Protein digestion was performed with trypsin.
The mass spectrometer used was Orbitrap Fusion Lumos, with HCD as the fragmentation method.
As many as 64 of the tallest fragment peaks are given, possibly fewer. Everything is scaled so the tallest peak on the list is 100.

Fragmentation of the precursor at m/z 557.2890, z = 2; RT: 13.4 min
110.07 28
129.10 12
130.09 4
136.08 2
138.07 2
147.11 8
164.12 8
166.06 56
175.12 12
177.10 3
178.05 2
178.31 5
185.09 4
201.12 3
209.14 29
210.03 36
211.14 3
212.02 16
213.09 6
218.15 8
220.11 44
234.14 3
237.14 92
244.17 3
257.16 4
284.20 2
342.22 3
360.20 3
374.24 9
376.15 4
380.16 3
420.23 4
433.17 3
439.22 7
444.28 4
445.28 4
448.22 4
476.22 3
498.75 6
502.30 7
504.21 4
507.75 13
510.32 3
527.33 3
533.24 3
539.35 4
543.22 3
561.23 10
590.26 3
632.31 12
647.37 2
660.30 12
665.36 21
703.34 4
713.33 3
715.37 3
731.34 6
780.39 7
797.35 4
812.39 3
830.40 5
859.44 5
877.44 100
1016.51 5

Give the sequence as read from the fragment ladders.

The precursor, m/z 557.2890 with charge state 2+, has neutral mass 1112.563 Da.

Reading from the C-terminal end, the y series starts at water plus a proton (19.018):
y1 147.11: +128.09 = K
y2 218.15: +71.04 = A
y? 374.24: +156.09 = a gap that fits R, or G + V (order open)
y? 445.28: +71.04 = A
y? 502.30: +57.02 = G
y? 665.36: +163.06 = Y
y? 780.39: +115.03 = maybe D
y? 877.44: +97.05 = P
Between the last y ion and the whole peptide (MH+): 236.13 = a gap that fits H + V (order open)

So far the sequence reads (236.13 Da)P(115.03 Da)YGA(156.09 Da)AK, with masses in place of the unread parts.

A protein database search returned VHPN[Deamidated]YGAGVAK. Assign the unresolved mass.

236.13 Da is VH, whose residues add up to 236.127.
115.03 Da is N[Deamidated], whose residues add up to 115.027.
156.09 Da is GV, whose residues add up to 156.090.
Whole peptide: calculated 1112.561 Da, measured 1112.563.

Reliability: 0.99
Fragment annotation: 147.11 is y1; 218.15 is y2; 374.24 is y4; 445.28 is y5; 502.30 is y6; 665.36 is y7; 780.39 is y8; 877.44 is y9; 439.22 is y9²⁺; 507.75 is y10²⁺; 237.14 is b2; 129.10 is y1-H2O; 130.09 is y1-NH3; 201.12 is y2-NH3; 209.14 is a2; 185.09 is internal PN[Deamidated]-CO; 213.09 is internal PN[Deamidated]; 376.15 is internal PN[Deamidated]Y; 433.17 is internal PN[Deamidated]YG; 504.21 is internal PN[Deamidated]YGA; 561.23 is internal PN[Deamidated]YGAG; 110.07 is H immonium; 136.08 is Y immonium